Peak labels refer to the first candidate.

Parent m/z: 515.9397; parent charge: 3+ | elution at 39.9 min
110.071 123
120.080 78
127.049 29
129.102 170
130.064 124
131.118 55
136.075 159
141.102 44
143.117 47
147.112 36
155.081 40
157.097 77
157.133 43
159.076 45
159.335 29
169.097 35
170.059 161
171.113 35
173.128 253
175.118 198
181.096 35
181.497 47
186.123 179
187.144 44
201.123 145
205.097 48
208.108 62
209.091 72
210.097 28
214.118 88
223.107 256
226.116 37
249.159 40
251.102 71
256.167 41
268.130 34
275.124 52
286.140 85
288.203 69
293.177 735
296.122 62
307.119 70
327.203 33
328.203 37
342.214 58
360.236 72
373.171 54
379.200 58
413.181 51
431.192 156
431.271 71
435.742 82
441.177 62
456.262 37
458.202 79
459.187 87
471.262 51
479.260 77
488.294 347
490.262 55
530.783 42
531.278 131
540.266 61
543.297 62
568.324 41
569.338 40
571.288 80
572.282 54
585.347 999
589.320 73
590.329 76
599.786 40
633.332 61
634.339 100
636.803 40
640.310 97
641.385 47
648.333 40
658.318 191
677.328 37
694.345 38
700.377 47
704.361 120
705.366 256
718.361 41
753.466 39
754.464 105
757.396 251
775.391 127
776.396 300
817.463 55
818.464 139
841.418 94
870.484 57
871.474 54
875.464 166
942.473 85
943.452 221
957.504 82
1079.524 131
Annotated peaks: 136.08 -> imm. Y, 143.12 -> internal-IG-CO, 155.08 -> internal-PG, 171.11 -> internal-IG, 173.13 -> internal-IS-CO, 175.12 -> y1, 186.12 -> internal-GK, 201.12 -> internal-IS, 208.11 -> b2-H2O, 209.09 -> b2-NH3, 223.11 -> internal-SY-CO, 226.12 -> b2, 251.10 -> internal-SY, 286.14 -> internal-IGD, 293.18 -> y6++, 296.12 -> b3-NH3, 360.24 -> y3, 373.17 -> internal-SIGD, 379.20 -> y8++, 431.27 -> y4, 435.74 -> y9++, 458.20 -> b4-H2O, 459.19 -> b4-NH3, 471.26 -> y5-NH3, 479.26 -> y10++, 488.29 -> y5, 568.32 -> y6-NH3, 571.29 -> b5-H2O, 572.28 -> b5-NH3, 585.35 -> y6, 658.32 -> b6-H2O, 700.38 -> y7, 757.40 -> y8, 870.48 -> y9, 943.45 -> b9-H2O, 957.50 -> y10
Possible identities:
  QPSYISIGDPGAGKR: high, 99%
Formula: C67H108N20O22
Theoretical neutral mass: 1544.7947 Da
Share of listed intensity explained: 53%
Cleavages seen: 10 of 14
Protein match: RNA helicase (TGME49_298020, S8GUE5)
Location: 966-980
Species: Toxoplasma gondii
Precursor neutral mass: 1544.797 Da
Residues whose order the peaks leave open: Q1-P2, S3-I5, G13-K14
Probably co-isolated: GVVADVVSER [z=2] - 157.10 -> b2, 256.17 -> b3, 327.20 -> b4, 490.26 -> y4, 704.36 -> y6, 775.39 -> y7

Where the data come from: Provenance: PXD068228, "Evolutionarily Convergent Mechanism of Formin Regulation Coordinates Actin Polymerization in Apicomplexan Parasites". Organism(s): Toxoplasma gondii ME49. Conditions of this sample: strain: ME49; extract: in-gel tryptic digest. Digestion enzyme: trypsin. The data come from Orbitrap Eclipse.